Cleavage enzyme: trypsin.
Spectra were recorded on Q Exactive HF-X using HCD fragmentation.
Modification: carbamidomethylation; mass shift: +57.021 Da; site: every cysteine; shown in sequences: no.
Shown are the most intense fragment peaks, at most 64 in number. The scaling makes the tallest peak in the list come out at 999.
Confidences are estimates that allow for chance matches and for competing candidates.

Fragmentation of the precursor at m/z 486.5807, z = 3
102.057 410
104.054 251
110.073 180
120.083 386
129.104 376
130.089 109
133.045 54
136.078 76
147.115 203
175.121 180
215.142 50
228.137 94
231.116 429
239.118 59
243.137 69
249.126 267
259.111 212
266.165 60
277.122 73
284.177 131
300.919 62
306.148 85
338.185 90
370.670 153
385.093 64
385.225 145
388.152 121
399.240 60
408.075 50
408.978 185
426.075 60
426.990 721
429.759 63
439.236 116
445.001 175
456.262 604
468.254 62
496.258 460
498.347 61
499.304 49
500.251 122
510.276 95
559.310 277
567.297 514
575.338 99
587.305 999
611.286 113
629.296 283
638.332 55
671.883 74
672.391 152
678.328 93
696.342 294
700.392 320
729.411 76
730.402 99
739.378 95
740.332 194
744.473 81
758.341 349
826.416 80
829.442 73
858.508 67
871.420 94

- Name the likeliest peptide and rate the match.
  RIEGMLEEDTHK
Match probability: 0.99

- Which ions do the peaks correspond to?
  102.057  imm(E)
104.054  imm(M)
110.073  imm(H)
129.104  y1-H2O
130.089  y1-NH3
147.115  y1
266.165  y2-H2O
284.177  y2
306.148  y5-H2O 2+
370.670  y6-H2O 2+
385.225  y3
399.240  b3
439.236  b4-NH3
456.262  b4
500.251  y4
559.310  a5
587.305  b5
611.286  y5-H2O
629.296  y5
672.391  a6
700.392  b6
740.332  y6-H2O
758.341  y6
829.442  b7
871.420  y7

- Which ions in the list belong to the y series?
  y1, y2, y3, y4, y5, y6 and y7.

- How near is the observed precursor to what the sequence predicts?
  m/z (calc) = 486.5733; error = +15.2 ppm.

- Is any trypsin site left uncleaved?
  Cleavage was missed after R1, for a total of 1.

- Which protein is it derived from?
  DegV family protein (RAK27_08935, A0AAW9JYS1, Carnobacterium maltaromaticum), residues 211 to 222.